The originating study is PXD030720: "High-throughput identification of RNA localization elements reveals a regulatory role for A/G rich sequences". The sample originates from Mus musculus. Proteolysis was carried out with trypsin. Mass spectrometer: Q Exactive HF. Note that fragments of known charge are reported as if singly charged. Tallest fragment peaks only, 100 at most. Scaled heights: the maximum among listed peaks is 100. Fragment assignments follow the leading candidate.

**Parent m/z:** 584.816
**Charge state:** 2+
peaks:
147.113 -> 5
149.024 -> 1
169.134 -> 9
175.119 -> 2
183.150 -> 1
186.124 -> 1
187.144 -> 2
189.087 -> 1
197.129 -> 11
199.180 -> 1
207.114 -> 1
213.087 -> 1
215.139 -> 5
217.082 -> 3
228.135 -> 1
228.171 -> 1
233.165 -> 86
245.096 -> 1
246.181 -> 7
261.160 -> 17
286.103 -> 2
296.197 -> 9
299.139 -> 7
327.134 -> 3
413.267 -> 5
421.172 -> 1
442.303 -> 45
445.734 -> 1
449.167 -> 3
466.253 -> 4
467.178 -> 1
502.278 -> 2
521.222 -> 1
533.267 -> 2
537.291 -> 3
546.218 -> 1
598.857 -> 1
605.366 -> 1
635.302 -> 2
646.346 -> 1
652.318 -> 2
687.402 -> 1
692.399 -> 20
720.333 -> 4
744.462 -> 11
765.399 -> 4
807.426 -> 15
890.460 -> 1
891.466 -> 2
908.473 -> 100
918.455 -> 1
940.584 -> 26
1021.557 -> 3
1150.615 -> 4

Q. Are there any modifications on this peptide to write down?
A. Negative.

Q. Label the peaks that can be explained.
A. 908.473: y8, 233.165: a2, 442.303: y4, 692.399: y6, 261.160: b2, 807.426: y7, 197.129: internal-PV, 296.197: internal-PVV, 169.134: internal-PV-CO, 246.181: y2, 147.113: y1, 215.139: internal-IT, 217.082: internal-TD, 1021.557: y9, 187.144: internal-IT-CO, 502.278: y9-H2O++, 891.466: y8-H2O iso1, 189.087: internal-TD-CO, 467.178: internal-TDSY, 890.460: y8-H2O, 228.171: y2-H2O, 445.734: y8-H2O++, 605.366: y5

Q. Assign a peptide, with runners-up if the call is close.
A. FITDSYPVVK [99%]